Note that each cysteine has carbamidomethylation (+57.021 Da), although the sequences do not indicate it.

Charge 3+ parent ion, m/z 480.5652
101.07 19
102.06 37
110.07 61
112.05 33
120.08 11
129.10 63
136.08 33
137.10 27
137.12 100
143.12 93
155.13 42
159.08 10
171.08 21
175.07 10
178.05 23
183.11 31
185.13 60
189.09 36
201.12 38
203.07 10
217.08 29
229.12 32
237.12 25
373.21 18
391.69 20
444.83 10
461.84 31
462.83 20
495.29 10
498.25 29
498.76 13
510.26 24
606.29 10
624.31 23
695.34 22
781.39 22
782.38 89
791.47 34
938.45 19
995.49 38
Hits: {"IDSEGGVSANHTSR[Label:13C(6)15N(4)]": 0.99}
Elemental formula: C50[13C]6H92N16[15N]4O24
Share of listed intensity explained: 41%
Backbone bonds with an ion: 9 of 13
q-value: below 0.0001
Interpreted peaks: 102.06 -> E immonium | 110.07 -> H immonium | 185.13 -> y1 | 201.12 -> a2 | 229.12 -> b2 | 373.21 -> y3 | 391.69 -> y7^2 | 498.25 -> y10^2 | 510.26 -> y4 | 606.29 -> y12^2 | 624.31 -> y5 | 695.34 -> y6 | 782.38 -> y7 | 938.45 -> y9 | 995.49 -> y10

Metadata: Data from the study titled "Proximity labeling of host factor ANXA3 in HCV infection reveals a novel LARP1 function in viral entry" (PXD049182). Protease for the digest: trypsin. Spectra from Q Exactive, fragmentation method HCD.